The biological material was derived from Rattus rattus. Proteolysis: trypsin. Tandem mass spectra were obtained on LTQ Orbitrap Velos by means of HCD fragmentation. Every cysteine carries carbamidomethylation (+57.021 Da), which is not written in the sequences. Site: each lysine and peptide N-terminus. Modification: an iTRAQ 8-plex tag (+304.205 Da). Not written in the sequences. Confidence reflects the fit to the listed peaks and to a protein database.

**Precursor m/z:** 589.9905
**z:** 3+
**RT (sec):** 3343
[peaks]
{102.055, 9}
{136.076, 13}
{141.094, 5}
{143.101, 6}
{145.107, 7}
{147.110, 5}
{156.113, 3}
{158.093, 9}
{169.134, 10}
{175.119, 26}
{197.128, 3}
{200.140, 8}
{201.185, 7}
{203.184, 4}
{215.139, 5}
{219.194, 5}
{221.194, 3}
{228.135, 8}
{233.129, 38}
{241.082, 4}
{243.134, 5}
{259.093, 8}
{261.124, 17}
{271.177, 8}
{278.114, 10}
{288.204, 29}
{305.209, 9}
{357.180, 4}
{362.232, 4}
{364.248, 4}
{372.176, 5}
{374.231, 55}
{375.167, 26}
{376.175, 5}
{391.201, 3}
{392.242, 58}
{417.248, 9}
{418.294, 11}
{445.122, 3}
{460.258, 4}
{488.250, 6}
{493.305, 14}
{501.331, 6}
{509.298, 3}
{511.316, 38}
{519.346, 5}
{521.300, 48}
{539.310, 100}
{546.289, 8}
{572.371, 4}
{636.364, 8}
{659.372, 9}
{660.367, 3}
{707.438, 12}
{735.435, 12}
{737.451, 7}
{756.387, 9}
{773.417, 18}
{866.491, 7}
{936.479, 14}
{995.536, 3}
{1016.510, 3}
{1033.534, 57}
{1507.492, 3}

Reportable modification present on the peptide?
Nope.

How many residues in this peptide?
Number of residues: 12.

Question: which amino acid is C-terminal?
R (arginine).

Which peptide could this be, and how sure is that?
SFPVPYNLEELR
Match probability: 99%

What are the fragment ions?
* 175.119 = y1
* 288.204 = y2
* 417.248 = y3
* 546.289 = y4
* 659.372 = y5
* 773.417 = y6
* 936.479 = y7
* 1033.534 = y8
* 392.242 = b1
* 539.310 = b2
* 636.364 = b3
* 735.435 = b4
* 158.093 = y1-NH3
* 271.177 = y2-NH3
* 756.387 = y6-NH3
* 1016.510 = y8-NH3
* 521.300 = b2-H2O
* 364.248 = a1
* 511.316 = a2
* 707.438 = a4
* 169.134 = int(PV-CO)
* 197.128 = int(PV)
* 200.140 = int(NL-CO)
* 215.139 = int(LE-CO)
* 228.135 = int(NL)
* 233.129 = int(PY-CO)
* 241.082 = int(EE-H2O)
* 243.134 = int(LE)
* 259.093 = int(EE)
* 261.124 = int(PY)
* 278.114 = int(YN)
* 357.180 = int(NLE)
* 372.176 = int(LEE)
* 375.167 = int(PYN)
* 391.201 = int(YNL)
* 488.250 = int(PYNL)
* 102.055 = imm E
* 136.076 = imm Y
* 305.209 = intact tag
* 376.175 = int(PYN) 13C
* 660.367 = y5 13C